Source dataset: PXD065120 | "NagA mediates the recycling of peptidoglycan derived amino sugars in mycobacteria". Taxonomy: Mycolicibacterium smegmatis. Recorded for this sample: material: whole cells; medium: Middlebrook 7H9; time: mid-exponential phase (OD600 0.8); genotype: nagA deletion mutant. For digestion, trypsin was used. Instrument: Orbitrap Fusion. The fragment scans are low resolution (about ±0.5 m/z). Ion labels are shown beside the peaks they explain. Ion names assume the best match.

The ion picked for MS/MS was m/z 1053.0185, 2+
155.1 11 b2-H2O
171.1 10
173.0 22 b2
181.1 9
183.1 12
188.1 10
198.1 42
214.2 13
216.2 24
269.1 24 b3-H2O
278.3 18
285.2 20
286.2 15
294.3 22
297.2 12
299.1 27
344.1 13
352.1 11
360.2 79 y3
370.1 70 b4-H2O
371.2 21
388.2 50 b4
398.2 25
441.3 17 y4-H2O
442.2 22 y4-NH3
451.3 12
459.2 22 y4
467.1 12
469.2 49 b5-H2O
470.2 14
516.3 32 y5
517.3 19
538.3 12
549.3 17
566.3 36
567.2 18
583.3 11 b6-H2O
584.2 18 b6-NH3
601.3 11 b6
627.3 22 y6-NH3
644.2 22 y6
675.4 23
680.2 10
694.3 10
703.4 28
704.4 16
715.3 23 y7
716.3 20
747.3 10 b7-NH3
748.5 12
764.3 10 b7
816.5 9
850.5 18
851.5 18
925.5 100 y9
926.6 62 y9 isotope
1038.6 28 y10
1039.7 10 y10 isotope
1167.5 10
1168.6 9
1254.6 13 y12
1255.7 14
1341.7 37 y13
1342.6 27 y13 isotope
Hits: {"ATNTVNYSSELPLAQGVHFG": "99%"}
Formula: C93H141N25O31
Calculated mass: 2104.0225 Da
Bond coverage: 12 of 19
Organism: Mycolicibacterium smegmatis
Precursor neutral mass: 2104.022 Da